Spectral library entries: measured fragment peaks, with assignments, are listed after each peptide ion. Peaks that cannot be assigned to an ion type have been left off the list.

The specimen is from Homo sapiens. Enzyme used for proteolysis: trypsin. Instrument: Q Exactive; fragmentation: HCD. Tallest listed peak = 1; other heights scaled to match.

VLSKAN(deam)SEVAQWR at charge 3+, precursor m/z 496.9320
101.0712 / 0.035 = immonium Q
102.0552 / 0.098 = immonium E
143.1177 / 0.039 = int VA-28
158.0922 / 0.055 = y1-17
159.0912 / 0.032 = immonium W
171.1126 / 0.053 = int VA
173.1281 / 0.030 = int LS-28
175.1189 / 0.156 = y1
185.1647 / 0.438 = a2
198.1234 / 0.036 = int SK-18
200.1030 / 0.042 = int AQ
201.1228 / 0.028 = int LS
213.1595 / 0.132 = b2
216.1342 / 0.172 = int SK
287.1712 / 0.049 = int SKA
344.1714 / 0.084 = y2-17
361.1977 / 0.209 = y2
400.2554 / 0.033 = int LSKA
402.1976 / 0.073 = int SKAN(deam)
403.1453 / 0.030 = int AN(deam)SE
472.2287 / 0.066 = y3-17
489.2569 / 0.347 = y3
543.2675 / 0.055 = y4-17
560.2927 / 1.000 = y4
595.3012 / 0.075 = y10^2
614.3489 / 0.029 = b6
629.8128 / 0.029 = y11-18^2
638.8156 / 0.140 = y11^2
659.3604 / 0.395 = y5
683.3698 / 0.028 = b7-18
695.3593 / 0.039 = y12^2
695.8589 / 0.048 = y12^2 iso1
701.3846 / 0.046 = b7
788.4024 / 0.070 = y6
812.4151 / 0.084 = b8-18
830.4232 / 0.277 = b8
857.4248 / 0.030 = y7-18
875.4347 / 0.203 = y7
972.4473 / 0.046 = y8-18
990.4605 / 0.219 = y8
1043.4900 / 0.056 = y9-18
1061.4977 / 0.426 = y9
Assignment confidence: 99%

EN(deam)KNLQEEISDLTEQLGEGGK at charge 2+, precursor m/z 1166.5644
101.0709 / 0.114 = immonium Q
129.1020 / 0.885 = y1-18
147.1124 / 0.228 = y1
204.1336 / 0.110 = y2
261.1554 / 0.503 = y3
355.1600 / 0.145 = b3-18
372.1865 / 0.130 = y4-18
390.1968 / 0.146 = y4
447.2188 / 0.865 = y5
469.2027 / 0.279 = b4-18
470.1866 / 0.118 = b4-17
487.2131 / 0.229 = b4
560.3017 / 0.428 = y6
582.2868 / 0.192 = b5-18
600.2969 / 0.318 = b5
671.3342 / 0.147 = y7-17
688.3606 / 0.273 = y7
710.3446 / 0.126 = b6-18
728.3564 / 0.188 = b6
817.4024 / 0.332 = y8
857.3971 / 0.148 = b7
918.4505 / 0.418 = y9
968.4271 / 0.110 = b8-18
986.4374 / 0.106 = b8
1031.5330 / 0.477 = y10
1044.5236 / 0.282 = y19^2
1081.5120 / 0.114 = b9-18
1099.5284 / 0.217 = b9
1146.5574 / 0.343 = y11
1157.5537 / 0.458 = prec-18^2
1158.0522 / 0.810 = prec-17^2
1215.5789 / 0.108 = y12-18
1233.5924 / 1.000 = y12
1283.5740 / 0.107 = b11-18
1301.5845 / 0.129 = b11
1346.6821 / 0.396 = y13
1414.6647 / 0.103 = b12
1475.7197 / 0.428 = y14
1604.7614 / 0.522 = y15
1715.7916 / 0.155 = y16-17
1732.8256 / 0.239 = y16
1845.8992 / 0.124 = y17
1846.8986 / 0.177 = y17 iso1
Assignment confidence: 98%

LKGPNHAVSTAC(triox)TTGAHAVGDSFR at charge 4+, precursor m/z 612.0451
110.0714 / 0.563 = immonium H
120.0805 / 0.092 = immonium F
143.1178 / 0.234 = int AV-28
171.1127 / 0.180 = int AV
175.1188 / 0.292 = y1
209.1028 / 0.165 = int HA
242.1855 / 0.155 = b2
266.1253 / 0.117 = int GAH
324.1844 / 0.132 = b6^2
359.7032 / 0.166 = b7^2
406.1828 / 0.115 = int GPNH
409.2171 / 0.434 = y3
444.7191 / 0.532 = y8^2
480.2376 / 0.136 = y9^2
508.7484 / 0.687 = y10^2
529.7891 / 0.091 = b11-18^2
538.7981 / 0.129 = b11^2
550.2656 / 0.090 = y11-18^2
559.2711 / 0.986 = y11^2
581.2669 / 0.729 = y5
600.7902 / 0.163 = y12-18^2
609.7951 / 1.000 = y12^2
680.3340 / 0.708 = y6
685.2906 / 0.154 = y13^2
718.4028 / 0.149 = b7
735.3282 / 0.107 = y22^3
751.3715 / 0.851 = y7
888.4295 / 0.273 = y8
1016.4898 / 0.215 = y10
1117.5383 / 0.143 = y11
Assignment confidence: 90%

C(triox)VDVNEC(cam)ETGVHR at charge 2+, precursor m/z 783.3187
175.1187 / 0.377 = y1
187.1073 / 0.323 = int VD-28
214.1181 / 0.066 = int VN
215.1025 / 0.156 = int VD
216.0972 / 0.074 = int NE-28
223.0743 / 0.133 = a2
226.0814 / 0.059 = int NE-18
244.0924 / 0.176 = int NE
251.0692 / 0.237 = b2
258.1447 / 0.065 = int TGV
312.1771 / 0.414 = y2
329.1446 / 0.095 = int DVN
338.1008 / 0.087 = a3
366.0958 / 0.530 = b3
404.1217 / 0.066 = int NEC(cam)
411.2457 / 0.066 = y3
429.6979 / 0.086 = y7^2
437.1694 / 0.245 = a4
458.1860 / 0.124 = int DVNE
465.1631 / 0.085 = b4
468.2666 / 0.392 = y4
485.2128 / 0.130 = y8-18^2
494.2167 / 0.080 = y8^2
542.2339 / 0.055 = y9-18^2
542.7273 / 0.105 = y9-17^2
551.2391 / 0.620 = y9^2
569.3135 / 0.492 = y5
592.2618 / 0.057 = y10-17^2
600.7734 / 0.185 = y10^2
649.2819 / 0.093 = y11-18^2
649.7748 / 0.148 = y11-17^2
658.2862 / 0.617 = y11^2
680.3434 / 0.057 = y6-18
698.3552 / 0.425 = y6
707.8209 / 0.075 = y12^2
840.3740 / 0.053 = y7-18
858.3854 / 0.988 = y7
969.4197 / 0.123 = y8-18
987.4279 / 0.542 = y8
1083.4629 / 0.077 = y9-18
1084.4457 / 0.175 = y9-17
1101.4705 / 1.000 = y9
1200.5358 / 0.057 = y10
Assignment confidence: 90%